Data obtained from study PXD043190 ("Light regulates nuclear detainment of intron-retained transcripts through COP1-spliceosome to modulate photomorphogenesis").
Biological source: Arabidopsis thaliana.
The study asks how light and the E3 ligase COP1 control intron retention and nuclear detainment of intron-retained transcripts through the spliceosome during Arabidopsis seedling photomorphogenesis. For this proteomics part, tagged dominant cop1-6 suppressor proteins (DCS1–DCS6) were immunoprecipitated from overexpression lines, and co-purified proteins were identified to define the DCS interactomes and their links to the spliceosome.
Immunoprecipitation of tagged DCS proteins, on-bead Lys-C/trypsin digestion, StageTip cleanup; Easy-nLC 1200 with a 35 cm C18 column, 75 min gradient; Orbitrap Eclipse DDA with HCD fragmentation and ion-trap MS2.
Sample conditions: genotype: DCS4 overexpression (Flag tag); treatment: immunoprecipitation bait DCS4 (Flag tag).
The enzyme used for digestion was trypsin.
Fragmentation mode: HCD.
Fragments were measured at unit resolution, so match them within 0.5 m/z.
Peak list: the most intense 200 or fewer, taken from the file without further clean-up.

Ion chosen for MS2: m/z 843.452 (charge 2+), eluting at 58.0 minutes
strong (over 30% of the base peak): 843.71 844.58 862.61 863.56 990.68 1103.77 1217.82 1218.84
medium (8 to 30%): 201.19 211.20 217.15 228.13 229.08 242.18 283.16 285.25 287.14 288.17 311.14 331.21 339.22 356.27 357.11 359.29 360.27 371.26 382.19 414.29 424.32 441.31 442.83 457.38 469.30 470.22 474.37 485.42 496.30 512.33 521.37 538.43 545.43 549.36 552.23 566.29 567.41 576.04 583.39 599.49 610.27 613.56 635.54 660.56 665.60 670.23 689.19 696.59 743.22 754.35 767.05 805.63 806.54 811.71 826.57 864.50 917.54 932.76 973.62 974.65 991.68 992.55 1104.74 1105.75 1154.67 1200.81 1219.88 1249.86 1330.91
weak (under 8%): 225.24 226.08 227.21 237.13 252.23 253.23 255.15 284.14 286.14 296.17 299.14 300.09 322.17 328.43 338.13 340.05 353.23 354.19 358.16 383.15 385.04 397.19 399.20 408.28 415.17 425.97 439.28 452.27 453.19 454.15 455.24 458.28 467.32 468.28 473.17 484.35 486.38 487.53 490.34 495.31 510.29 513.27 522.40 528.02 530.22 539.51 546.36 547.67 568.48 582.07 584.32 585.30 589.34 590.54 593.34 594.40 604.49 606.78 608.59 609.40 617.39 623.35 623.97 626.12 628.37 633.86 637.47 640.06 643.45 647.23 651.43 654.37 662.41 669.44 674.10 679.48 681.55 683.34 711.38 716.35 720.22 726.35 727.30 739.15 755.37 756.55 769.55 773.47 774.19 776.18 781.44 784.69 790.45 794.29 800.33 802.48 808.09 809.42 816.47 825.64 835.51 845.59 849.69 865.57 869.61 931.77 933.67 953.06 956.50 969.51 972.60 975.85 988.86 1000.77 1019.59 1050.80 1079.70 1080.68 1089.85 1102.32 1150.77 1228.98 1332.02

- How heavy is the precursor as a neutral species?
  1684.889 Da. Working: subtract the proton mass 1.00728 from the m/z, then multiply by 2.

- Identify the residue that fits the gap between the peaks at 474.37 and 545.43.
  The separation is 71.06, consistent with alanine (A) at residue mass 71.04.

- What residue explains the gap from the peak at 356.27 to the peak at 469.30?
  Difference 113.03, in line with leucine or isoleucine (L/I) (residue mass 113.08).

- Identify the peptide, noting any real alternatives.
  AIGNLNLQGPYADALR
Probability: 99%

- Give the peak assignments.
  m/z 242.18: b3
m/z 356.27: b4
m/z 359.29: y3
m/z 457.38: y4-NH3
m/z 469.30: b5
m/z 474.37: y4
m/z 545.43: y5
m/z 546.36: y5 isotope
m/z 583.39: b6
m/z 679.48: b7-NH3
m/z 696.59: b7
m/z 805.63: y7
m/z 806.54: y7 isotope
m/z 862.61: y8
m/z 863.56: y8 isotope
m/z 972.60: y9-H2O
m/z 973.62: y9-NH3
m/z 974.65: y9-NH3 isotope
m/z 990.68: y9
m/z 991.68: y9 isotope
m/z 1103.77: y10
m/z 1104.74: y10 isotope
m/z 1217.82: y11
m/z 1218.84: y11 isotope
m/z 1330.91: y12
m/z 1332.02: y12 isotope

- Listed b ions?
  b3, b4, b5, b6 and b7.

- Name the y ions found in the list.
  y3, y4, y5, y7, y8, y9, y10, y11 and y12.

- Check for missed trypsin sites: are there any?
  Missed sites: 0.

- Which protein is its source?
  Alpha-glucan phosphorylase 2, cytosolic (PHS2, Q9SD76), residues 101 to 116; number of other genes with the same peptide: 2.